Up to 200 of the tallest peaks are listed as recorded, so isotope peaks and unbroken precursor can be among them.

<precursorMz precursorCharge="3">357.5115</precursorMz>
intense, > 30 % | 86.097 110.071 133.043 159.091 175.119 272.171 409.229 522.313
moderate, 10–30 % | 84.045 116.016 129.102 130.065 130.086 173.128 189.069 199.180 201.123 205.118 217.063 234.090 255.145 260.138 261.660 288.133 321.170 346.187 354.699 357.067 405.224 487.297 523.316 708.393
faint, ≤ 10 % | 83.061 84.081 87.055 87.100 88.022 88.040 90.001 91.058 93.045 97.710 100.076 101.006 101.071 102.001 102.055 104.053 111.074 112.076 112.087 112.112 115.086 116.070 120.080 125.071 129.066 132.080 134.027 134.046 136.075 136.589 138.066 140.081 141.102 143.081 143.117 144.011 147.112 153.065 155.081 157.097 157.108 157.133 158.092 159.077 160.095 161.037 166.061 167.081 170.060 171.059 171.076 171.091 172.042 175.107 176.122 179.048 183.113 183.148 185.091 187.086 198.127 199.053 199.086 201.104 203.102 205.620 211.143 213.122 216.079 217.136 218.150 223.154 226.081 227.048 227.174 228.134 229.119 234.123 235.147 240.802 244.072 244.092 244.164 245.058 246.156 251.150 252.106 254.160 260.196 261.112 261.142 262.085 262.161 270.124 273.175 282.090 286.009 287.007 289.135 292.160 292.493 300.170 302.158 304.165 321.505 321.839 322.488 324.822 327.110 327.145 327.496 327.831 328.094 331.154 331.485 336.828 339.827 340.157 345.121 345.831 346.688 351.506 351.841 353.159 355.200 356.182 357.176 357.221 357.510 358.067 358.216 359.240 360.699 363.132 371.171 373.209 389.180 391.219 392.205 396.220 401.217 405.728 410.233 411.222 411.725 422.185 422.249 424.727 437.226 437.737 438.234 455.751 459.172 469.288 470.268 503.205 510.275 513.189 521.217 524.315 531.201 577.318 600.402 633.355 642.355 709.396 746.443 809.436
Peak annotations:
272.171  y2
110.071  immonium H
86.097  immonium L/I
522.313  y4
409.229  y3
133.043  a1
159.091  immonium W
175.119  y1
260.138  int TW-28
708.393  y5
288.133  int TW
346.187  y5-17^2
205.118  y3^2
354.699  y5^2
261.660  y4^2
234.090  a2
523.316  y4 M+1
405.224  y6^2
255.145  y2-17
273.175  y2 M+1
410.233  y3 M+1
709.396  y5 M+1
251.150  int LH
262.085  b2
345.121  b3-18
346.688  y5-17^2 M+1
175.107  int TT-28
355.200  y5^2 M+1
203.102  int TT
112.087  immonium R-17
363.132  b3
396.220  y6-18^2
437.226  int WLH
371.171  int TTW-18
351.506  prec-18^3
405.728  y6^2 M+1
205.620  y3^2 M+1
531.201  b4-18
392.205  y3-17
185.091  int TT-18
254.160  y2-18
160.095  immonium W M+1
158.092  y1-17
262.161  y4^2 M+1
455.751  y7^2
289.135  int TW M+1
300.170  int WL
351.841  prec-18^3 M+1
438.234  int WLH M+1
87.100  immonium L/I M+1
261.142  int TW-28 M+1
391.219  y3-18
223.154  int LH-28
111.074  immonium H M+1
401.217  int TWL
136.589  y2^2
809.436  y6
270.124  int TW-18
389.180  int TTW
244.072  b2-18
357.510  prec^3
176.122  y1 M+1
157.108  y1-18
304.165  y7^3
134.046  a1 M+1
524.315  y4 M+2
Possible identities: {"C(cam)TTWLHPR": "almost certain"}
Mods: carbamidomethylation on C1 | Molecular formula: C47H71N15O12S | Intensity explained: 61% | Cleavages seen: 7 of 7 | Species: Mus musculus | Order not fixed by the main ion series: none

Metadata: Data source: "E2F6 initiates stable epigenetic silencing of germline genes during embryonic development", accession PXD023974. organism=Mus musculus. Instrument for these spectra: Q Exactive Plus.